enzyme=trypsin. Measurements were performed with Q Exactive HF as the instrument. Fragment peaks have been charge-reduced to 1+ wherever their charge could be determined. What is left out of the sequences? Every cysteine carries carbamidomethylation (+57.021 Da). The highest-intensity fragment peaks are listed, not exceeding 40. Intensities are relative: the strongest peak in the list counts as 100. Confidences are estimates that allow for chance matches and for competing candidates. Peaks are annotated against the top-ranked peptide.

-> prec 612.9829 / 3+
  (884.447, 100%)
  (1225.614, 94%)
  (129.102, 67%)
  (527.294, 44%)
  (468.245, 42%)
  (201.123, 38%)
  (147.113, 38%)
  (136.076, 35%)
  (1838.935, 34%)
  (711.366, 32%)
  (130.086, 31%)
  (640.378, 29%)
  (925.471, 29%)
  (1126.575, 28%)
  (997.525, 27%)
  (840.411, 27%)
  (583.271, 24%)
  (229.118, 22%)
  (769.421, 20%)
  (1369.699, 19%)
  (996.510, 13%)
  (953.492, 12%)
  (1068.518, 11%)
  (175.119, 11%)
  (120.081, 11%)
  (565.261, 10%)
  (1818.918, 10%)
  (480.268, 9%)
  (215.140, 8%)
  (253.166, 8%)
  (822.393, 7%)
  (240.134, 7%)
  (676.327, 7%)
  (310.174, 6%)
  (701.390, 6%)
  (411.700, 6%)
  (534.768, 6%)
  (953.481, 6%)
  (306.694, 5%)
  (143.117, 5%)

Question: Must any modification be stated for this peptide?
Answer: Nope.

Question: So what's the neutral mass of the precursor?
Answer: M = (m/z − 1.00728) × 3 = 1835.927 Da.

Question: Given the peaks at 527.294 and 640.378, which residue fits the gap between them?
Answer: The peaks are 113.084 apart, matching leucine or isoleucine (L/I) with residue mass 113.084.

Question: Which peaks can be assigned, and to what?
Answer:
ion	m/z
y1-H2O	129.10
y1-NH3	130.09
Y immonium	136.08
y1	147.11
internal DL-CO	201.12
internal DL	229.12
b2-NH3	253.17
y2	310.17
y7-H2O 2+	411.70
y4	468.25
b4	527.29
y9 2+	534.77
y5-H2O	565.26
y5	583.27
b5	640.38
y6	711.37
b6	769.42
y7-H2O	822.39
y7	840.41
b7	884.45
y8	953.49
b8	997.53
y9	1068.52
b9	1126.58
b11	1369.70

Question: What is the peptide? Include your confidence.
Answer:
#1 LRQEIEDLEKDTGYK | near certain, 99%